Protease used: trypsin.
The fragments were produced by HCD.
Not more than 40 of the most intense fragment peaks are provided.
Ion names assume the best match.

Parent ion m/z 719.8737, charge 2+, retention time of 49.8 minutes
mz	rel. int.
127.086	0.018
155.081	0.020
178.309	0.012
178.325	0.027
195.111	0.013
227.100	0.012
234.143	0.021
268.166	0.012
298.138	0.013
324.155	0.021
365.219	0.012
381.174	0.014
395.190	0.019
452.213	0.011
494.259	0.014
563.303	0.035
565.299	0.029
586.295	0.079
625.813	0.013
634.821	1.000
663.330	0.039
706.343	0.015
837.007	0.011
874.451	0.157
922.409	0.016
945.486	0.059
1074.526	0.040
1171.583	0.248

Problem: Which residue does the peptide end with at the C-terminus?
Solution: It is lysine (K).

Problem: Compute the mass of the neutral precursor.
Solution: With 1.00728 as the proton mass, (m/z − 1.00728) × 2 = 1437.733 Da.

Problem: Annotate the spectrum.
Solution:
- 234.143: y2 +SK
- 563.303: y5 +SEL
- 874.451: y8 +PVD
- 945.486: y9 +A
- 1074.526: y10 +E
- 1171.583: y11 +P
- 586.295: y11^2+
- 634.821: y12^2+ +P
- 663.330: y13^2+ +G
- 268.166: b3 +LGP
- 365.219: b4 +P
- 494.259: b5 +E
- 565.299: b6 +A
- 625.813: y12-H2O^2+
- 127.086: internal GP-CO
- 155.081: internal GP
- 195.111: internal PP
- 298.138: internal PEA
- 324.155: internal PPE
- 381.174: internal GPPE
- 395.190: internal PPEA

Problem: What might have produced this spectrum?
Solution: LGPPEAPVDSELSK (0.99)

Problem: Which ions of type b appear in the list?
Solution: b3, b4, b5 and b6.

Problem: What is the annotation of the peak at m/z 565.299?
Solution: The ion at m/z 565.299 is b6, corresponding to the first 6 residues (LGPPEA), charge 1+.